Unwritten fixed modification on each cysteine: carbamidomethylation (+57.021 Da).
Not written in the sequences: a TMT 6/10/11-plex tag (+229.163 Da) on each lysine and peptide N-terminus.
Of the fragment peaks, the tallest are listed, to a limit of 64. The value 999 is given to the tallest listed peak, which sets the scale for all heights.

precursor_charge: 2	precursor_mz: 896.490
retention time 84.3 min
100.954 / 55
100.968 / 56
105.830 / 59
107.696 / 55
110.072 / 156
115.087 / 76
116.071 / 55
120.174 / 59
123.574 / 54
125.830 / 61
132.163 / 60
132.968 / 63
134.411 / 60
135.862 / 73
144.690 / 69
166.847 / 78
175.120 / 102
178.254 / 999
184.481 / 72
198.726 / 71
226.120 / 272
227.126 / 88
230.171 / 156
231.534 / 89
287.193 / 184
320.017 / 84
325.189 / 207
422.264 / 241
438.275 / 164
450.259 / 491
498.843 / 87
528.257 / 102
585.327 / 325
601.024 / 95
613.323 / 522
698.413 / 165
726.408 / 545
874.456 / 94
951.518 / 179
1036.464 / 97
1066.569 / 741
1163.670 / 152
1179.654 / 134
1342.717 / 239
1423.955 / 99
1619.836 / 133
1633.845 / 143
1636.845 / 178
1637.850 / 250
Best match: GYYLPQVITHSER (confident, 99%)
Modifications: only the fixed ones
Formula: C79[13C]4H127N20[15N]O23
Theoretical neutral mass: 1790.9518 Da
Protein: Nitrate reductase (napA, B8G227)
Protein's organism: Desulfitobacterium hafniense
Annotated peaks:
110.072  imm(H)
175.120  y1
226.120  int PQ
230.171  cleaved tag
287.193  b1
325.189  int PQV
422.264  a2
438.275  int LPQV
450.259  b2
528.257  y4
585.327  a3
613.323  b3
698.413  a4
726.408  b4
951.518  b6
1066.569  y9
1163.670  b8
1179.654  y10
1342.717  y11

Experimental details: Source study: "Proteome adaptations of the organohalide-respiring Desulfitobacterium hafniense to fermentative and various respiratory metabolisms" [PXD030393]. Sampled organism(s): Desulfitobacterium hafniense DCB-2. Sample conditions: strain: DCB-2; material: cells; extract: OFF-Gel peptide fraction; fraction: 10. Digestion was done with trypsin. Spectra from Orbitrap Fusion Lumos, fragmentation method HCD.